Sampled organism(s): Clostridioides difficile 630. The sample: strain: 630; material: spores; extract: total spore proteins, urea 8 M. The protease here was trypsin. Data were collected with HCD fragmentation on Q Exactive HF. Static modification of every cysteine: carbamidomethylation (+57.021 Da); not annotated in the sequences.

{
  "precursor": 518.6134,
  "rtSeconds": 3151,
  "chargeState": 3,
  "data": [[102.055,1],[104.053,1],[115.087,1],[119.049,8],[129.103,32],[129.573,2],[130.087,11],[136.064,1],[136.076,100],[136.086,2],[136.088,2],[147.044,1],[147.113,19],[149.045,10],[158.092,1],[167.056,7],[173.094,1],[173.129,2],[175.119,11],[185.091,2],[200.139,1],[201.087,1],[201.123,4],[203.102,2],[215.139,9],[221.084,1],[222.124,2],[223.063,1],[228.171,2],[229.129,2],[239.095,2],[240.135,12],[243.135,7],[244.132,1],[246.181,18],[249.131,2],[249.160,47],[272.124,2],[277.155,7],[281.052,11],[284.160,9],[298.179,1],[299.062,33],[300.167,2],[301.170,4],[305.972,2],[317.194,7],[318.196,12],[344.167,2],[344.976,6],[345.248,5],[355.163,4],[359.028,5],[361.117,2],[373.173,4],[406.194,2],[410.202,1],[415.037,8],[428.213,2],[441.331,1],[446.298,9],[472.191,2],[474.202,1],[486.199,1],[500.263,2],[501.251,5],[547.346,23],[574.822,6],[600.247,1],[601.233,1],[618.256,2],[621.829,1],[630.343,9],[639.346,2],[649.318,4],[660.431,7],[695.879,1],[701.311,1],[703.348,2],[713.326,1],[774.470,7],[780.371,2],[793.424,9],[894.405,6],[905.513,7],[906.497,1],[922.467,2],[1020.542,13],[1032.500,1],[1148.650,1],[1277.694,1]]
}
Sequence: YIEKDMNLTTVVK, probability 99%
Formula: C69H116N16O22S
Calculated monoisotopic mass: 1552.8171 Da
Error: +0.8 ppm
Explained intensity: 64%
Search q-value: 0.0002
Taxon: Clostridioides difficile
Precursor neutral mass: 1552.818 Da
Residues whose order the peaks leave open: none
Interpreted peaks: 102.06 immonium E; 104.05 immonium M; 129.10 y1-H2O; 130.09 y1-NH3; 136.08 immonium Y; 147.11 y1; 173.13 y3²⁺; 185.09 TT-H2O internal; 201.12 TV internal; 203.10 TT internal; 215.14 y4-NH3²⁺; 228.17 y2-H2O; 243.14 IE internal; 244.13 KD internal; 246.18 y2; 249.16 a2; 277.16 b2; 345.25 y3; 355.16 EKD-H2O internal; 361.12 DMN internal; 373.17 EKD internal; 406.19 b3; 446.30 y4; 474.20 DMNL internal; 547.35 y5; 574.82 y10²⁺; 630.34 y11-H2O²⁺; 639.35 y11²⁺; 649.32 b5; 660.43 y6; 695.88 y12²⁺; 774.47 y7; 780.37 b6; 894.41 b7; 905.51 y8; 1020.54 y9; 1148.65 y10; 1277.69 y11